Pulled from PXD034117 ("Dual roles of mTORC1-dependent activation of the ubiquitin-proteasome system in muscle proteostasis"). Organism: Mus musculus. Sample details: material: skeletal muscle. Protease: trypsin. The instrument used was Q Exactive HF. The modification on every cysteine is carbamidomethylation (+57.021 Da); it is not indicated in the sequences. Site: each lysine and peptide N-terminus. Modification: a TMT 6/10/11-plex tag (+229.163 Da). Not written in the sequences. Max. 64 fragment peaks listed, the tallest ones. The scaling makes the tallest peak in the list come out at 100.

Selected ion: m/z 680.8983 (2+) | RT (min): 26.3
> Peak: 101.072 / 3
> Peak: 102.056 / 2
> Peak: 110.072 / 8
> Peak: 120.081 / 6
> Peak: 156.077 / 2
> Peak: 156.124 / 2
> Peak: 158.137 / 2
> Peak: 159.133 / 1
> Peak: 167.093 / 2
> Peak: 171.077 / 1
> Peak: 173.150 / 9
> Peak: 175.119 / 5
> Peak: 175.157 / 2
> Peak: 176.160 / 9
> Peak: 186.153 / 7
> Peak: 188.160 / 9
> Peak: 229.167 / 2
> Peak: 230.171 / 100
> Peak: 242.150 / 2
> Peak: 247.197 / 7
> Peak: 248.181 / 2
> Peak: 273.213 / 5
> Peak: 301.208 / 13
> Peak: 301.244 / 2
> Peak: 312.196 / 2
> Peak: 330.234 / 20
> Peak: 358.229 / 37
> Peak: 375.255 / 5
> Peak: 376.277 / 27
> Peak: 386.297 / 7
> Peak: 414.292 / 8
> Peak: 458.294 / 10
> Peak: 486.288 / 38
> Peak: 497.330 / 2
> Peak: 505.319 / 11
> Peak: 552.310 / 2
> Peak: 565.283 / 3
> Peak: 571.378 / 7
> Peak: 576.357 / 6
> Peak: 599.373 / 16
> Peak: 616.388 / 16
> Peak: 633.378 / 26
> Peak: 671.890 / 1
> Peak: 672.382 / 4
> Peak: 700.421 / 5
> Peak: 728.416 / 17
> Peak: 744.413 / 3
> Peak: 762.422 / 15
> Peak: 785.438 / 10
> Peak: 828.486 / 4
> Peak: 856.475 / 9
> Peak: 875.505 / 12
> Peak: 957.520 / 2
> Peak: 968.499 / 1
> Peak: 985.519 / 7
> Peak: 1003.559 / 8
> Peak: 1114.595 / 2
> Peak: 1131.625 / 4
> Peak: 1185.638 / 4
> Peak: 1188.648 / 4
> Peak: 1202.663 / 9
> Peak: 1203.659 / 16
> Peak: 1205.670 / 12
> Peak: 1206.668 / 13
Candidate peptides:
  QQLEGAEK (99%)
Modified residues: only the fixed ones; Formula: C53[13C]8H103N13[15N]2O19; Bonds covered: 7 of 7; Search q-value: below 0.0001; Source protein: CAP-Gly domain-containing linker protein 1 (Clip1, Q922J3); Residues: 748-755; Organism: Mus musculus; Order taken from the database: none
What each peak is: {"Q immonium": 101.072, "E immonium": 102.056, "tag ion": 230.171, "int. QL": 242.150, "a1": 330.234, "b1": 358.229, "y1": 376.277, "a2": 458.294, "b2": 486.288, "y2": 505.319, "a3": 571.378, "y3": 576.357, "b3": 599.373, "y4": 633.378, "precursor-H2O²⁺": 671.890, "precursor-NH3²⁺": 672.382, "a4": 700.421, "b4": 728.416, "y5-H2O": 744.413, "y5": 762.422, "b5": 785.438, "b6": 856.475, "y6": 875.505, "a7": 957.520, "b7-NH3": 968.499, "b7": 985.519, "y7": 1003.559}